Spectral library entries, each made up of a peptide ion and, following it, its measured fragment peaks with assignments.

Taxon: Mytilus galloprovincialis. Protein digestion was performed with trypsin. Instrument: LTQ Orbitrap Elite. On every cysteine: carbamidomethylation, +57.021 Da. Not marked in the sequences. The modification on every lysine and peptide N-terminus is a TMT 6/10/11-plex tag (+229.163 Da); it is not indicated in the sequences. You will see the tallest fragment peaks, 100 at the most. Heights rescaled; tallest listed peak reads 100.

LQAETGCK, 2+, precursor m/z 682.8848
  101.071 [2] (immonium Q)
  132.142 [2]
  155.082 [1]
  155.126 [1]
  173.150 [5]
  175.119 [1]
  175.157 [3]
  186.153 [6]
  188.160 [8]
  200.103 [1]
  201.192 [1]
  222.157 [1]
  229.167 [3]
  230.170 [100] (intact tag)
  248.181 [2]
  251.248 [57]
  253.254 [80]
  255.249 [65]
  255.261 [55]
  257.256 [63]
  259.262 [57]
  259.275 [69]
  261.268 [84]
  307.144 [1]
  312.119 [1]
  315.259 [23] (a1+)
  330.270 [2]
  342.270 [1]
  343.255 [26] (b1+)
  351.311 [4]
  360.281 [2]
  376.276 [9] (y1+)
  437.202 [1]
  443.318 [6] (a2+)
  444.617 [3]
  471.313 [27] (b2+)
  514.355 [5] (a3+)
  536.307 [7] (y2+)
  537.247 [2]
  540.259 [1]
  542.351 [11] (b3+)
  593.328 [16] (y3+)
  643.397 [8] (a4+)
  671.393 [15] (b4+)
  694.376 [19] (y4+)
  737.324 [2]
  744.442 [3] (a5+)
  772.441 [6] (b5+)
  805.404 [1] (y5-H2O+)
  823.418 [11] (y5+)
  829.460 [3] (b6+)
  886.559 [1]
  894.456 [14] (y6+)
  961.498 [3]
  989.480 [2]
  1005.486 [5] (y7-NH3+)
  1007.501 [4]
  1022.516 [11] (y7+)
  1034.490 [1]
  1135.595 [7]
  1162.586 [2]
  1189.603 [4]
  1192.609 [2]
  1206.636 [8]
  1207.637 [27]
  1209.642 [4]
  1210.642 [17]
  1262.013 [1]
  1310.585 [1]
  1337.825 [1]
  1364.758 [16] (precursor+)
P(correct): 0.99

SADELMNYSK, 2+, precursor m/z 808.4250
  136.076 [6] (immonium Y)
  173.150 [8]
  176.160 [5]
  186.153 [12]
  188.160 [8]
  230.170 [100] (intact tag)
  248.181 [5]
  253.242 [49]
  255.261 [59]
  257.255 [83]
  259.262 [78]
  259.274 [71]
  261.268 [81]
  289.207 [12] (a1+)
  317.202 [19] (b1+)
  360.244 [10] (a2+)
  376.276 [18] (y1+)
  388.239 [10] (b2+)
  463.308 [17] (y2+)
  503.267 [56] (b3+)
  604.314 [21] (a4+)
  626.370 [12] (y3+)
  632.309 [67] (b4+)
  717.396 [14] (a5+)
  740.414 [15] (y4+)
  745.394 [45] (b5+)
  871.454 [7] (y5+)
  876.434 [15] (b6+)
  984.539 [7] (y6+)
  990.477 [26] (b7+)
  1461.725 [8]
P(correct): 0.99

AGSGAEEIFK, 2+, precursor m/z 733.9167
  100.814 [2]
  102.055 [2] (immonium E)
  120.081 [12] (immonium F)
  132.141 [3]
  136.076 [7]
  160.812 [2]
  161.298 [2]
  165.836 [2]
  169.097 [4]
  173.150 [4]
  175.087 [2]
  175.119 [5]
  175.157 [4]
  183.113 [2]
  186.153 [5]
  187.493 [2]
  188.160 [10]
  195.076 [2]
  213.088 [2]
  219.134 [10]
  229.167 [3]
  230.170 [100] (intact tag)
  240.153 [2]
  243.304 [2]
  248.180 [10]
  251.248 [65]
  253.254 [87]
  257.255 [85]
  257.268 [74]
  259.262 [89]
  259.274 [83]
  261.268 [87]
  265.936 [2]
  273.120 [2]
  273.212 [9] (a1+)
  296.897 [2]
  301.207 [10] (b1+)
  301.244 [4]
  330.270 [2]
  358.229 [6] (b2+)
  359.214 [3]
  376.275 [31] (y1+)
  431.412 [2]
  489.361 [3]
  490.320 [8]
  502.282 [6] (b4+)
  509.495 [2]
  514.323 [3]
  522.276 [3]
  523.344 [18] (y2+)
  531.273 [2]
  545.323 [7] (a5+)
  559.292 [2]
  562.777 [2]
  570.126 [2]
  573.319 [6] (b5+)
  577.314 [3]
  588.227 [3]
  608.652 [2]
  627.762 [2]
  636.429 [5] (y3+)
  643.237 [2]
  659.119 [2]
  663.574 [3]
  669.352 [2]
  674.366 [6] (a6+)
  692.378 [3]
  700.526 [2]
  702.362 [16] (b6+)
  710.688 [2]
  747.457 [3] (y4-H2O+)
  765.469 [4] (y4+)
  803.407 [12] (a7+)
  831.405 [31] (b7+)
  843.890 [3]
  853.750 [2]
  855.441 [4]
  894.518 [3] (y5+)
  907.211 [3]
  944.486 [12] (b8+)
  975.491 [3]
  1099.416 [3]
  1109.574 [3]
  1142.072 [4]
  1161.292 [3]
  1253.315 [3]
  1254.367 [3]
  1308.681 [9]
  1309.693 [16]
  1312.698 [8]
  1476.878 [5]
P(correct): 0.99